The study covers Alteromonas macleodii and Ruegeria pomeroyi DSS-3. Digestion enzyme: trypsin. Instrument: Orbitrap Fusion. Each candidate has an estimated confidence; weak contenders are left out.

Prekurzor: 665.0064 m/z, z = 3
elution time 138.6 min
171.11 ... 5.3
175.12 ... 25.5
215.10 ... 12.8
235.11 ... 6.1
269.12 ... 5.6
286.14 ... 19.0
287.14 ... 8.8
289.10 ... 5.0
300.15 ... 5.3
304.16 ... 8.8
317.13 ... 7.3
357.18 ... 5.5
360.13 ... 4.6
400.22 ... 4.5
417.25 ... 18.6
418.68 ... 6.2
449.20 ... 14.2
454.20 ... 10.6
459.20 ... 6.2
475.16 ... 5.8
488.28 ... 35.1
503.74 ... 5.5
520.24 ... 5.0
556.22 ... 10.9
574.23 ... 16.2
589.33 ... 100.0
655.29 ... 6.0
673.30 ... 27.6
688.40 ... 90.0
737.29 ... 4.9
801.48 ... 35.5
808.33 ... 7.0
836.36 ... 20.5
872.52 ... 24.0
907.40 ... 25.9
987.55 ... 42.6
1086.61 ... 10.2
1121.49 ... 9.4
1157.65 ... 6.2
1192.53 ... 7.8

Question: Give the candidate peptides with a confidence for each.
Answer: VGC(cam)AADVYAVDALVTAIER, almost certain

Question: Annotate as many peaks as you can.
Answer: {"589.33": "y(5)", "688.40": "y(6)", "987.55": "y(9)", "801.48": "y(7)", "488.28": "y(4)", "673.30": "b(7)", "907.40": "b(9)", "175.12": "y(1)", "872.52": "y(8)", "836.36": "b(8)", "286.14": "ADV internal", "417.25": "y(3)", "574.23": "b(6)", "449.20": "ADVY internal", "215.10": "DV internal", "556.22": "b(6)-H2O", "1086.61": "y(10)", "1121.49": "b(11)", "287.14": "y(2)-NH3", "304.16": "y(2)", "1192.53": "b(12)", "317.13": "b(3)", "459.20": "b(5)", "1157.65": "y(11)", "235.11": "YA internal", "655.29": "b(7)-H2O", "357.18": "AADV internal", "300.15": "DAL internal", "171.11": "AV internal", "289.10": "GC(cam)A internal", "360.13": "GC(cam)AA internal", "400.22": "y(3)-NH3"}